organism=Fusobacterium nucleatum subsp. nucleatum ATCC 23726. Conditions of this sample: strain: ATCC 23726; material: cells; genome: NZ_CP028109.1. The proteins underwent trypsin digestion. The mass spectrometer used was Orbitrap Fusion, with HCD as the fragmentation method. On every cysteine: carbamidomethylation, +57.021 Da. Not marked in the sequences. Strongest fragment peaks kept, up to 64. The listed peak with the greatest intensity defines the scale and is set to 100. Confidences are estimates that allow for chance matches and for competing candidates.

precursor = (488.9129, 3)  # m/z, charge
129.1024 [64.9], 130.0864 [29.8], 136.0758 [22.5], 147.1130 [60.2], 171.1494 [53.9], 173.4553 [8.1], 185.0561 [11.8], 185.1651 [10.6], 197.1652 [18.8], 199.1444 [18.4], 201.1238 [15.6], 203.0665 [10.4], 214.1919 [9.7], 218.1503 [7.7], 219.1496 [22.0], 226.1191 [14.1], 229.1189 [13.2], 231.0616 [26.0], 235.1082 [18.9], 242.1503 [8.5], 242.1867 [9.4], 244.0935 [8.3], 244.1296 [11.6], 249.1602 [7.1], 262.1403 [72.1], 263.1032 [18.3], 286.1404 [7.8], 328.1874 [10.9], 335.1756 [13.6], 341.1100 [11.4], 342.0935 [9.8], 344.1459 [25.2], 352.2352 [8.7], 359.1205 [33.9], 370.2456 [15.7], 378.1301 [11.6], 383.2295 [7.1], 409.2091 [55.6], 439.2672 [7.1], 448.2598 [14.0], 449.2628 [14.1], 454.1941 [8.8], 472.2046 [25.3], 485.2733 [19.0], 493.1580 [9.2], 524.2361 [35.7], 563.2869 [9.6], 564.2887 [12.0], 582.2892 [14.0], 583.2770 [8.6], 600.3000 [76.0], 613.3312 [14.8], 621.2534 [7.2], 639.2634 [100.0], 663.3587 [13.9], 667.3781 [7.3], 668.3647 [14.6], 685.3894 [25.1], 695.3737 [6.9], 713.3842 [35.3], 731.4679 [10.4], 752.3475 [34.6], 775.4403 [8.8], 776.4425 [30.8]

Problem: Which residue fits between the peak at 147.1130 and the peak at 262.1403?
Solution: The spacing of 115.0273 matches aspartate (D), whose residue mass is 115.0269.

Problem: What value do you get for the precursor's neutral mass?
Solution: The expression (m/z − 1.00728) × 3 evaluates to 1463.717 Da.

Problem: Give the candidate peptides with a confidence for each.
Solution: KIQDDLLDDFDK
Chance of being right: 0.99
Competing matches: -

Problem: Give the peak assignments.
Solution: 147.1130 [y1], 262.1403 [y2], 409.2091 [y3], 524.2361 [y4], 639.2634 [y5], 752.3475 [y6], 242.1867 [b2], 370.2456 [b3], 485.2733 [b4], 600.3000 [b5], 713.3842 [b6], 129.1024 [y1-H2O], 130.0864 [y1-NH3], 244.1296 [y2-H2O], 621.2534 [y5-H2O], 352.2352 [b3-H2O], 582.2892 [b5-H2O], 583.2770 [b5-NH3], 695.3737 [b6-H2O], 214.1919 [a2], 685.3894 [a6], 201.1238 [internal DL-CO], 203.0665 [internal DD-CO], 229.1189 [internal DL], 231.0616 [internal DD], 235.1082 [internal DF-CO], 242.1503 [internal IQ], 244.0935 [internal QD], 263.1032 [internal DF], 344.1459 [internal DDL], 359.1205 [internal QDD], 378.1301 [internal DDF], 472.2046 [internal IQDD], 493.1580 [internal DDFD]

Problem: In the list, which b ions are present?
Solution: b2, b3, b4, b5 and b6.

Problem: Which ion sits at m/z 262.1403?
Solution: The identity of the m/z 262.1403 peak is y2: the last 2 residues (DK), charge 1+.

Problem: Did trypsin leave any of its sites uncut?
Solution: missed=1; after K1.

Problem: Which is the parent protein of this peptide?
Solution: Transcriptional regulator, Rrf2 family (HMPREF0397_1568, D5RED3), residues 114 to 125.